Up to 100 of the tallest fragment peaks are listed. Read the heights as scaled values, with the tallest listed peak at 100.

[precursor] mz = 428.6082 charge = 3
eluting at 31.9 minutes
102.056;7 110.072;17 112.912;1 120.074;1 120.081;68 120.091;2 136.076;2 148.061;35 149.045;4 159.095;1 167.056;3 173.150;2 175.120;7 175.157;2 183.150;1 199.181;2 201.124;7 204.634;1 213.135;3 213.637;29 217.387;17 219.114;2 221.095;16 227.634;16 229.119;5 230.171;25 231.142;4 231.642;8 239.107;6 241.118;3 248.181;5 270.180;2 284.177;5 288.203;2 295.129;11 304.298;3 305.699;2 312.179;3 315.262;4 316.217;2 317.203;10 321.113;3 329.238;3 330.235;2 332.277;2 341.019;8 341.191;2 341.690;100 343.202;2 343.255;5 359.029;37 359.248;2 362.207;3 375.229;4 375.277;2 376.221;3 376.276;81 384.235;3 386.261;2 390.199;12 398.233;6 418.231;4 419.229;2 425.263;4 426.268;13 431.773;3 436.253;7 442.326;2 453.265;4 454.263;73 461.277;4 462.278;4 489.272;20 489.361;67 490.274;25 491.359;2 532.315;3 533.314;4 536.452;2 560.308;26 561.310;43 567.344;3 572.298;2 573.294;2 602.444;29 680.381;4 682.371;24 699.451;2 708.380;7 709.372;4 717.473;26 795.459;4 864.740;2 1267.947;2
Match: [TMT6plex]-SHLDLLK[TMT6plex]
Estimated confidence: 65%
Also possible: [TMT6plex]-SHLDLIK[TMT6plex] (30%)
Leucine and isoleucine cannot be told apart here.
Marked peaks, taking the likeliest candidate: 341.690 = b4(2+), 376.276 = y1, 454.263 = b2, 489.361 = y2, 602.444 = y3, 717.473 = y4, 230.171 = whole tag, 682.371 = b4, 110.072 = Imm-H, 227.634 = b2(2+), 426.268 = a2, 317.203 = b1, 436.253 = b2-18, 201.124 = int(LD-28), 398.233 = b5(2+), 284.177 = b3(2+), 229.119 = int(LD), 795.459 = b5, 567.344 = b3, 359.248 = y1-17

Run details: Sample source (organism): Rattus norvegicus. Conditions of this sample: material: adenohypophysis; multiplexed conditions: negative control and GnRH (gonadorelin) treated. Cleaved with trypsin. The instrument was Q Exactive HF, and the fragmentation method was HCD.